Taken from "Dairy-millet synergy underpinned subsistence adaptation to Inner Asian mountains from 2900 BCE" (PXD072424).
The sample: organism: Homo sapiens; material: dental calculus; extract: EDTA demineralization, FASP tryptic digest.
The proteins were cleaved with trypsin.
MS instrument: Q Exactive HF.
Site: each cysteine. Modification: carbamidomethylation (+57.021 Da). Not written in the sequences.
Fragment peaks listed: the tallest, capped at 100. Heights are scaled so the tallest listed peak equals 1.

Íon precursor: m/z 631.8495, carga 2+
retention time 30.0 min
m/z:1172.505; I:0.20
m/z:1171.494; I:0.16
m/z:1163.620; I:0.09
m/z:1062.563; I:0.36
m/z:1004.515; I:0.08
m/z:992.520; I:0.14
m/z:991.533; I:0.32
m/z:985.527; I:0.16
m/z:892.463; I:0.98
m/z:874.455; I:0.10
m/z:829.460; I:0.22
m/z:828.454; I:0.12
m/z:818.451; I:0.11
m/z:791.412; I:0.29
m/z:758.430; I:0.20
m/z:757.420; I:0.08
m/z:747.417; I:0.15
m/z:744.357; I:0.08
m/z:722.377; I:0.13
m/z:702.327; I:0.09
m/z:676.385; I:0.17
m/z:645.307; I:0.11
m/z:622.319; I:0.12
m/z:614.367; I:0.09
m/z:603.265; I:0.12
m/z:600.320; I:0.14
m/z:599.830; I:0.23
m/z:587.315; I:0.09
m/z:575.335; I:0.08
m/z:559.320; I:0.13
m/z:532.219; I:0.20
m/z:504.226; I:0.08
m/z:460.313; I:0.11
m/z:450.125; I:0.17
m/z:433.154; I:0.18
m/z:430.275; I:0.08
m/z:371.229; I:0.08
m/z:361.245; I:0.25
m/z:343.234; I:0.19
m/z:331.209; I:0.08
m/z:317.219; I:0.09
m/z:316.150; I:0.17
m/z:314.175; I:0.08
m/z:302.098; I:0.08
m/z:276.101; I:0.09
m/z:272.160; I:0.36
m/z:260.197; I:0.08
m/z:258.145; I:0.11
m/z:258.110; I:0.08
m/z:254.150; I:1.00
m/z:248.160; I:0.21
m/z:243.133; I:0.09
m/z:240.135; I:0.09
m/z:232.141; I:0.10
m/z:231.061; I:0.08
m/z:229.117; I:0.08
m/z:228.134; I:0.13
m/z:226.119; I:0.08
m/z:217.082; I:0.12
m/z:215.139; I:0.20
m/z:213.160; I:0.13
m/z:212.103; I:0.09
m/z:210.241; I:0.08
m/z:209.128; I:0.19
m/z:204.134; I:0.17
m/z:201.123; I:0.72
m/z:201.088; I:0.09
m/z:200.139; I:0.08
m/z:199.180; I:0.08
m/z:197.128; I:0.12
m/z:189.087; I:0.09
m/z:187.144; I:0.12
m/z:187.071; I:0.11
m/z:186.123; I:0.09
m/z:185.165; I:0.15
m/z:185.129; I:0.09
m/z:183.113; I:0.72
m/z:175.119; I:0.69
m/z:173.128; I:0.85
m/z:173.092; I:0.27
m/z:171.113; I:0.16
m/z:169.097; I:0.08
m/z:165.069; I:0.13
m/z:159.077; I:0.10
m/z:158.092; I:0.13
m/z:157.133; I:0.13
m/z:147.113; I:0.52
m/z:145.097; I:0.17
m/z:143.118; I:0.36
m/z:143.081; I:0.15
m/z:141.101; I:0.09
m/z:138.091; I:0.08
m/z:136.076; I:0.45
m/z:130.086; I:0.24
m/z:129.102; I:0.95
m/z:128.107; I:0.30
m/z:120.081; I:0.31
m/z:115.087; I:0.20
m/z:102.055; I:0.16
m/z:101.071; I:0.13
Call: VTAVTDTDVITK 99%
PTMs: none
Chemical formula: C54H95N13O21
Error: +6.3 ppm
Matched intensity: 45%
Backbone bonds with an ion: 11 of 11
Neutral mass: 1261.684 Da
Residues the ladder does not order: none
Peak labels:
mz,ion
129.102,y1-H2O
130.086,y1-NH3
147.113,y1
173.128,a2
183.113,b2-H2O
201.123,b2
248.160,y2
254.150,b3-H2O
272.160,b3
316.150,VTD internal
343.234,y3-H2O
361.245,y3
371.229,b4
433.154,TDTD internal
460.313,y4
575.335,y5
676.385,y6
791.412,y7
874.455,y8-H2O
892.463,y8
991.533,y9
1062.563,y10
1163.620,y11